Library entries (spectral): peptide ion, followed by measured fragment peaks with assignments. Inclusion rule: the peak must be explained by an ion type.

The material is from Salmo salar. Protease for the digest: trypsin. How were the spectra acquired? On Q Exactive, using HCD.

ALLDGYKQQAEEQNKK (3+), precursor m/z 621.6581
129.103	838	y1-H2O
130.086	49	y1-NH3
136.076	213	immonium Y
147.113	69	y1
157.134	999	a2
185.129	540	b2
229.119	55	int. LD
243.146	57	int. NK
275.205	55	y2
286.139	101	int. LDG
615.831	67	y10^2+
725.870	291	y12^2+
774.868	89	y13-NH3^2+
775.386	253	y6
783.382	313	y13^2+
783.880	380	y13^2+ iso1
831.408	80	y14-NH3^2+
839.927	203	y14^2+
846.436	230	y7
957.474	219	y8-NH3
974.489	90	y8
1085.531	228	y9-NH3
1102.546	192	y9
1230.642	87	y10
Conf.: secure, 99%

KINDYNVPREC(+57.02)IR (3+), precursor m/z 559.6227
136.076	122	immonium Y
158.092	11	y1-NH3
175.119	197	y1
202.082	12	int. ND-CO
214.191	25	a2
224.175	50	b2-H2O
225.159	16	b2-NH3
228.134	11	int. IN
230.078	119	int. ND
242.186	28	b2
278.114	79	int. YN
338.217	14	b3-H2O
343.159	47	int. IND
377.182	19	int. YNV
393.141	93	int. NDY
407.205	56	y6-NH3^2+
415.718	107	y6^2+
448.233	63	y3
465.253	74	y7^2+
507.182	55	int. NDYN
513.764	17	y8-NH3^2+
522.273	72	y8^2+
553.950	42	parent-NH3^3+
554.282	47	parent-NH3^3+ iso1
577.277	47	y4
595.290	21	y9-NH3^2+
603.806	825	y9^2+
661.321	201	y10^2+
709.827	122	y11-NH3^2+
716.352	23	y5-NH3
718.341	999	y11^2+
766.373	60	y12-NH3^2+
774.882	773	y12^2+
813.404	473	y6-NH3
830.427	22	y6
912.471	79	y7-NH3
1026.513	65	y8-NH3
1189.586	21	y9-NH3
1304.604	17	y10-NH3
Conf.: secure, 99%

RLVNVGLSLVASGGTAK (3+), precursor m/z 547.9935
129.102	745	y1-H2O
130.086	53	y1-NH3
143.118	59	int. GL-CO
147.113	120	y1
157.096	61	int. VG
171.113	81	int. GL
173.092	60	int. TA
201.124	160	y2-NH3
214.118	146	int. VN
218.149	114	y2
320.201	158	b6^2+
411.254	185	b8-H2O^2+
433.241	151	y5
483.304	553	b4
520.274	678	y6
582.373	130	b5
591.306	999	y7
639.388	889	b6
690.373	704	y8
724.482	309	a7
752.482	311	b7
821.499	917	b8-H2O
839.502	627	b8
890.488	158	y10
924.605	336	a9
952.594	157	b9
Conf.: secure, 99%

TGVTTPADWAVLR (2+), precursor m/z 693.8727
159.076	274	b2
169.096	58	int. PA
175.118	106	y1
183.113	68	int. VT-H2O
201.123	88	int. VT
240.135	60	b3-H2O
258.144	118	b3
359.193	64	b4
464.257	77	y8^2+
644.387	315	y5
830.445	93	y7
927.508	999	y8
1028.542	95	y9
1129.586	102	y10
Conf.: secure, 99%